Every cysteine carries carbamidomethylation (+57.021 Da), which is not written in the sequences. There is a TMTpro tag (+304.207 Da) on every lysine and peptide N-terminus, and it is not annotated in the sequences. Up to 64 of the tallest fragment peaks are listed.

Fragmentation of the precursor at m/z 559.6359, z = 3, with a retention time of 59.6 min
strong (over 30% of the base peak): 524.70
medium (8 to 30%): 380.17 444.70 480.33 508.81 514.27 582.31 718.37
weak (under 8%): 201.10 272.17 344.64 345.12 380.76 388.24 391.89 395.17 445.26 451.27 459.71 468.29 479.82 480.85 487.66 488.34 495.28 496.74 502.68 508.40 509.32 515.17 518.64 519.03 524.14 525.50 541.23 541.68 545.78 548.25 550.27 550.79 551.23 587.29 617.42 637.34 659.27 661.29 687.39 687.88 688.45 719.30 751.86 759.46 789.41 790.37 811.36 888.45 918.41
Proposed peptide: IAGAAAEAGM(ox)PLER - 0.99
Modified residues: oxidation on M10
Chemical formula: C65[13C]7H122N18[15N]2O23S
Precursor error: -1.7 ppm
Explained intensity: 42%
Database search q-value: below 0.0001
From protein: phosphoenolpyruvate--glycerone phosphotransferase (KY5_0811, A0A291Q277)
Position in protein: 159-172
Species: Streptomyces formicae
Neutral mass: 1675.886 Da
Order not fixed by the main ion series: I1-A4, P11-R14
Labelled peaks:
* 480.33 = b8++
* 444.70 = b7++
* 718.37 = y6
* 508.81 = b9++
* 514.27 = y4
* 582.31 = b10++
* 380.17 = b6++
* 789.41 = y7
* 688.45 = b5
* 719.30 = y6 isotope
* 759.46 = b6
* 661.29 = y5
* 617.42 = b4
* 918.41 = y8
* 515.17 = y4 isotope
* 495.28 = y9++
* 790.37 = y7 isotope

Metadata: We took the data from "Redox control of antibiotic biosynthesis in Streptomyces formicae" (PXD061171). This one is from Streptomyces formicae. Recorded for this sample: material: whole-cell biomass; medium: SFM agar; time: 5 days growth. Cleaved with trypsin. Acquired on Orbitrap Eclipse with CID. The fragment scans are low resolution (about ±0.5 m/z).